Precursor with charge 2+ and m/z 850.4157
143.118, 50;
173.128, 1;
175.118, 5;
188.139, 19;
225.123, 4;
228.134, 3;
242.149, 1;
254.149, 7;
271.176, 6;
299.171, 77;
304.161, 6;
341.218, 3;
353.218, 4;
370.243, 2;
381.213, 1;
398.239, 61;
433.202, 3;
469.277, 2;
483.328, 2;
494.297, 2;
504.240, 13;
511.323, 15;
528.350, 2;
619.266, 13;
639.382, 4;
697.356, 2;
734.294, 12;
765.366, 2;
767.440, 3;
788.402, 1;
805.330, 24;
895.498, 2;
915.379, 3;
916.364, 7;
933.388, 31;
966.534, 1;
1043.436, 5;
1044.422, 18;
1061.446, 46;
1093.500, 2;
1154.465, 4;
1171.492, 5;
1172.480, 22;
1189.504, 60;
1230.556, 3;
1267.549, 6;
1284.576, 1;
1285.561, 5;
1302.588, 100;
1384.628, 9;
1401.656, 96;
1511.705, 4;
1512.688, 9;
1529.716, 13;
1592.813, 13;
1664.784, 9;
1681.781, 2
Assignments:
* 175.118 = y1
* 304.161 = y2
* 433.202 = y3
* 504.240 = y4
* 619.266 = y5
* 734.294 = y6
* 805.330 = y7
* 933.388 = y8
* 1061.446 = y9
* 1189.504 = y10
* 1302.588 = y11
* 1401.656 = y12
* 1529.716 = y13
* 765.366 = y13++
* 299.171 = b2
* 398.239 = b3
* 511.323 = b4
* 639.382 = b5
* 767.440 = b6
* 895.498 = b7
* 966.534 = b8
* 915.379 = y8-H2O
* 916.364 = y8-NH3
* 1043.436 = y9-H2O
* 1044.422 = y9-NH3
* 1171.492 = y10-H2O
* 1172.480 = y10-NH3
* 1284.576 = y11-H2O
* 1285.561 = y11-NH3
* 1384.628 = y12-NH3
* 1511.705 = y13-H2O
* 1512.688 = y13-NH3
* 381.213 = b3-NH3
* 494.297 = b4-NH3
* 143.118 = a1
* 271.176 = a2
* 370.243 = a3
* 483.328 = a4
* 228.134 = int QV
* 242.149 = int LQ
* 341.218 = int QVL
* 469.277 = int QVLQ
Best match: [+57.0215]-IQVLQQQADDAEER, 75%
Precursor neutral mass: 1698.817 Da

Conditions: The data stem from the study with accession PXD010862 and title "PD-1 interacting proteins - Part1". The sample was prepared from Mus musculus. The study identifies proteins interacting with the coinhibitory receptor PD-1 in primary mouse CD4+ effector T cells by affinity purification of endogenously Twin-Strep-tagged PD-1 followed by mass spectrometry. Cells from PD-1-OST knock-in mice and from wild-type control mice were left unstimulated or treated with pervanadate for 2, 5 or 15 min, in three independent biological replicates. Sample conditions: material: CD4+ effector T cells; extract: Strep-Tactin affinity purification of PD-1 complexes. Proteins were cut into peptides with trypsin. The spectra were recorded on Orbitrap Fusion Lumos. Processing: isotope clusters collapsed and converted to charge 1; other peaks left as measured.